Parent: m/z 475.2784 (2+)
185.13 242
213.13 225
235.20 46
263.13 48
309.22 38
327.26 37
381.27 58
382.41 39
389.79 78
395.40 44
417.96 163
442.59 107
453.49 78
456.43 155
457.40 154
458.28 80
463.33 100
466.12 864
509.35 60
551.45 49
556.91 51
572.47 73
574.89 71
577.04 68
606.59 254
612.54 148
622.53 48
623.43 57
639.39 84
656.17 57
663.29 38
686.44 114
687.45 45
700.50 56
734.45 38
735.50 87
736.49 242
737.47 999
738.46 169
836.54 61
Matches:
  LVNELTEK[+4.0251] (confidence 99%)
Mass error: -0.8 ppm; Intensity explained: 55%; Bond coverage: 5 of 7; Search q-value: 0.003; From protein: Kinectin (KTN1, Q86UP2); Location: 458-465; Taxon: Homo sapiens; Neutral mass: 948.542 Da; Order not shown by the fragments: T6-K8
Peaks accounted for: 381.27 y3, 623.43 y5, 737.47 y6, 836.54 y7, 213.13 b2, 327.26 b3, 456.43 b4, 263.13 y2-17, 309.22 b3-18, 551.45 b5-18, 185.13 a2, 466.12 parent-18^2, 738.46 y6 isotope

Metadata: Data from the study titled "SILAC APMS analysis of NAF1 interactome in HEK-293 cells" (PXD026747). Sample species: Homo sapiens. Conditions of this sample: strain: Flp-In T-REx 293; material: cells; time: 3 h induction. Protease: trypsin. Note that the instrument was LTQ Orbitrap Elite. Fragments were measured at unit resolution, so match them within 0.5 m/z.